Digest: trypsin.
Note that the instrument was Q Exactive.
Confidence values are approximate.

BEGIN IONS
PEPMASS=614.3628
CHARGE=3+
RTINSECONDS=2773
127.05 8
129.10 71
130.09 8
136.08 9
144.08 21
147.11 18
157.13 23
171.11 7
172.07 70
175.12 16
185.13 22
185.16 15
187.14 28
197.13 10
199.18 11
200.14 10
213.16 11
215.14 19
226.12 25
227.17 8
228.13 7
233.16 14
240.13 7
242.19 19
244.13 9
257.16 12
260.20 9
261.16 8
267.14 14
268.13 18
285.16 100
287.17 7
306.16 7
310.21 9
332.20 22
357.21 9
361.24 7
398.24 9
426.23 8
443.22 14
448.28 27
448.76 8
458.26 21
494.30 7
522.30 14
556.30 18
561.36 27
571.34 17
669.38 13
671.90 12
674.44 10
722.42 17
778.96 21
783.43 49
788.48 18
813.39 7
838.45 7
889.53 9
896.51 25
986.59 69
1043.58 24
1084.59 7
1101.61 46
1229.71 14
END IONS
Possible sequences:
1) NGLITLKDPTNILSTIK (confident, 99%)
Modifications: none; Formula: C82H145N21O26; Calculated monoisotopic mass: 1840.0670 Da; Backbone bonds with an ion: 15 of 16; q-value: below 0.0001; Neutral mass: 1840.067 Da
Fragment annotation:
  147.11 y1
  260.20 y2
  361.24 y3
  448.28 y4
  561.36 y5
  674.44 y6
  788.48 y7
  889.53 y8
  986.59 y9
  1101.61 y10
  1229.71 y11
  671.90 y12++
  722.42 y13++
  778.96 y14++
  172.07 b2
  285.16 b3
  398.24 b4
  129.10 y1-H2O
  130.09 y1-NH3
  242.19 y2-H2O
  1084.59 y10-NH3
  267.14 b3-H2O
  268.13 b3-NH3
  144.08 a2
  257.16 a3
  171.11 int. GL
  187.14 int. IT-CO
  197.13 int. IT-H2O
  199.18 int. LI-CO
  200.14 int. NI-CO
  215.14 int. IT
  227.17 int. LI
  228.13 int. NI
  244.13 int. KD
  357.21 int. LKD
  426.23 int. PTNI
  458.26 int. TLKD